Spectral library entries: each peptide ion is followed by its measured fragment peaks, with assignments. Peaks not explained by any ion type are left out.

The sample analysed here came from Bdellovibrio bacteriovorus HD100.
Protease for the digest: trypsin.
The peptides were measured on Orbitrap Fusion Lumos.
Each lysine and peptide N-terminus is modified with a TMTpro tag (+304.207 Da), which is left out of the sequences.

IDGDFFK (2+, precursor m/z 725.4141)
305.2139 456 = cleaved tag, 390.3028 307 = a1, 418.2979 499 = b1, 435.1487 35 = int. DGDF, 451.3190 810 = y1, 533.3243 783 = b2,
590.3431 94 = b3, 598.3868 393 = y2, 705.3728 1000 = b4, 716.4081 78 = precursor-H2O 2+, 745.4546 744 = y3, 824.4469 88 = a5,
852.4417 431 = b5, 860.4851 74 = y4, 917.5037 665 = y5, 971.5173 151 = a6, 999.5095 390 = b6, 1032.5311 499 = y6
Estimated confidence: 0.99

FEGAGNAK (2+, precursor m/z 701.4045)
305.2142 604 = cleaved tag, 424.2879 464 = a1, 451.3196 1000 = y1, 452.2823 751 = b1, 522.3566 545 = y2, 553.3302 205 = a2,
581.3251 732 = b2, 636.4011 159 = y3, 638.3467 299 = b3, 681.3892 203 = a4, 692.4020 195 = precursor-H2O 2+, 692.8925 283 = precursor-NH3 2+,
693.4189 645 = y4, 709.3823 535 = b4, 764.4608 240 = y5, 766.4061 185 = b5, 821.4767 941 = y6, 852.4563 126 = a6,
880.4448 682 = b6, 932.5167 148 = y7-H2O, 950.5212 714 = y7, 951.4839 457 = b7
Estimated confidence: 0.99

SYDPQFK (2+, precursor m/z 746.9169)
226.1187 21 = int. PQ, 305.2146 96 = cleaved tag, 364.2505 37 = a1, 392.2448 120 = b1, 451.3188 192 = y1, 527.3133 32 = a2,
537.2971 31 = b2-H2O, 555.3061 60 = b2, 598.3899 205 = y2, 670.3356 853 = b3, 709.4152 28 = y3-NH3, 823.4987 1000 = y4,
867.4532 37 = a5, 895.4461 115 = b5, 938.5156 32 = y5, 1014.5180 47 = a6, 1042.5134 62 = b6
Estimated confidence: 0.98

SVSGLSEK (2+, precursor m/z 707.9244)
305.2142 642 = cleaved tag, 392.2462 553 = b1, 451.3191 1000 = y1, 463.3189 115 = a2, 473.3050 91 = b2-H2O, 491.3137 393 = b2,
578.3455 284 = b3, 580.3610 263 = y2, 635.3671 317 = b4, 667.3925 515 = y3, 698.9236 224 = precursor-H2O 2+, 720.4551 150 = a5,
748.4510 564 = b5, 780.4755 121 = y4, 835.4857 259 = b6, 837.4987 316 = y5, 924.5302 514 = y6, 964.5294 316 = b7,
1023.5994 294 = y7
Estimated confidence: 0.99